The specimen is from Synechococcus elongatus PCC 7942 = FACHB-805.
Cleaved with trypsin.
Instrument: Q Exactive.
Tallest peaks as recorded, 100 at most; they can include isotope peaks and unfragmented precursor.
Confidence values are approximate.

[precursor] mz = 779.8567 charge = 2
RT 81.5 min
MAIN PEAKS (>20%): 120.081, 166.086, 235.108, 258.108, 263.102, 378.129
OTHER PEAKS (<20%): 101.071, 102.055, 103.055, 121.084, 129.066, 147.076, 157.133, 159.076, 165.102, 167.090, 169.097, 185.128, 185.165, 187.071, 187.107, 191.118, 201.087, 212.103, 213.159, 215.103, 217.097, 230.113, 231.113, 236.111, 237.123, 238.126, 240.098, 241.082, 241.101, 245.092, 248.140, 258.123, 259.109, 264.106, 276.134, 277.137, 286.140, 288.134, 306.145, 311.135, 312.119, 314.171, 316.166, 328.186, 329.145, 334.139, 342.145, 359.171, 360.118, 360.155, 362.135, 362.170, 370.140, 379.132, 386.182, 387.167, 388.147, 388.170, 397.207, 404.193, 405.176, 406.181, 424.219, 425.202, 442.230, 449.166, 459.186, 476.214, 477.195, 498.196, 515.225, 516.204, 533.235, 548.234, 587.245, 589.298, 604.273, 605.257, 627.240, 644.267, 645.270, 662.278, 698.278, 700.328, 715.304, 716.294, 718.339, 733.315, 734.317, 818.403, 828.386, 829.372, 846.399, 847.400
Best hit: EQFQEAIVDFDAF
Probability correct: 99%
Calculated mass: 1557.6987 Da
Error: +0.1 ppm
Explained intensity: 86%
Backbone bonds with an ion: 8 of 12
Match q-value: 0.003
From protein: Photosystem II protein PsbQ (Synpcc7942_1678, Q31ML1)
Precursor neutral mass: 1557.699 Da
Order taken from the database: E1-Q2, V8-D11
Fragment assignments:
120.081	imm. F
166.086	y(1)
235.108	internal DF-CO
263.102	internal DF
378.129	internal DFD
258.108	b(2)
276.134	internal QF
215.103	internal VD
240.098	b(2)-H2O
237.123	y(2)
387.167	b(3)-H2O
329.145	internal QEA
405.176	b(3)
733.315	b(6)
644.267	b(5)-H2O
187.071	internal DA
159.076	internal DA-CO
476.214	internal FQEA
715.304	b(6)-H2O
121.084	imm. F 13C
477.195	internal VDFD
449.166	internal DFDA
334.139	y(3)-H2O
404.193	internal QFQ
515.225	b(4)-H2O
201.087	internal EA
187.107	internal VD-CO
846.399	b(7)
241.082	b(2)-NH3
101.071	imm. Q
662.278	b(5)
516.204	b(4)-NH3
734.317	b(6) 13C
259.109	b(2) 13C
185.165	internal IV-CO
328.186	internal IVD
314.171	internal EAI
379.132	internal DFD 13C
533.235	b(4)
442.230	internal QEAI
236.111	internal DF-CO 13C
716.294	b(6)-NH3
102.055	a(1)
213.159	internal IV
185.128	internal AI
264.106	internal DF 13C
167.090	y(1) 13C
388.147	b(3)-NH3
645.270	b(5)-H2O 13C
157.133	internal AI-CO
362.170	internal VDF
847.400	b(7) 13C
828.386	b(7)-H2O
311.135	internal QEA-H2O
241.101	b(2)-H2O 13C
277.137	internal QF 13C
388.170	b(3)-H2O 13C
406.181	b(3) 13C
818.403	a(7)
248.140	internal QF-CO
238.126	y(2) 13C
829.372	b(7)-NH3
230.113	a(2)